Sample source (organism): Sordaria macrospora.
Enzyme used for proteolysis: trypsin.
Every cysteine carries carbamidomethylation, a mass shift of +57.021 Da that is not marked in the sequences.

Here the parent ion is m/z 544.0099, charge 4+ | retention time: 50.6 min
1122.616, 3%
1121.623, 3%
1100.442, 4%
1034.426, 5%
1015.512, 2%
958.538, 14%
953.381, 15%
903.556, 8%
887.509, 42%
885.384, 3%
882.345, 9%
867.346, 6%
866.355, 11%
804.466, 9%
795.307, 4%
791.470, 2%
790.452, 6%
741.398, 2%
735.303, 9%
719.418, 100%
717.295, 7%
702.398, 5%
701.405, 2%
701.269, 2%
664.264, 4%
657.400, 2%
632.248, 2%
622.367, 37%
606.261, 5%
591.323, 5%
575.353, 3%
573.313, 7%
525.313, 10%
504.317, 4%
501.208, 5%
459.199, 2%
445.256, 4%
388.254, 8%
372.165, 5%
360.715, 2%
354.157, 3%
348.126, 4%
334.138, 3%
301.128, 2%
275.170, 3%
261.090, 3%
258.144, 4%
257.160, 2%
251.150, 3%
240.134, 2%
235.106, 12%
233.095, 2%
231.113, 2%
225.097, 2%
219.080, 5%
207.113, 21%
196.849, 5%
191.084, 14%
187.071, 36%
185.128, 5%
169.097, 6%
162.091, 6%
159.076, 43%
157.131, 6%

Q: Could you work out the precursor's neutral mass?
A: Take the m/z, subtract 1.00728, multiply what remains by 4, and you get 2172.010 Da.

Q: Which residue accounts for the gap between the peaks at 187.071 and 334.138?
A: The gap is 147.067, which matches phenylalanine (F), residue mass 147.068.

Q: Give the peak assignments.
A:
mz,ion
275.170,y2 +QK
388.254,y3 +L
525.313,y4 +H
622.367,y5 +P
719.418,y6 +P
790.452,y7 +A
887.509,y8 +P
958.538,y9 +A
1121.623,y10 +Y
187.071,b2 +GE
334.138,b3 +F
257.160,y2-H2O
258.144,y2-NH3
702.398,y6-NH3
159.076,a2
169.097,internal-AP
191.084,internal-SM-CO
207.113,internal-FS-CO
219.080,internal-SM
225.097,internal-SH
233.095,internal-ME-CO
235.106,internal-FS
240.134,internal-APA
251.150,internal-HL
261.090,internal-ME
301.128,internal-HY
354.157,internal-FSH-H2O
372.165,internal-FSH
445.256,internal-PPHL
459.199,internal-SHYA
501.208,internal-EFSH
573.313,internal-PPHLQ
1122.616,y10 13C

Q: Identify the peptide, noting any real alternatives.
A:
1. GEFSMEFSHYAPAPPHLQK, 99%

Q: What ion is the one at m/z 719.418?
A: That peak, m/z 719.418, is y6: the last 6 residues (PPHLQK), charge 1+.

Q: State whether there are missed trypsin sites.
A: None.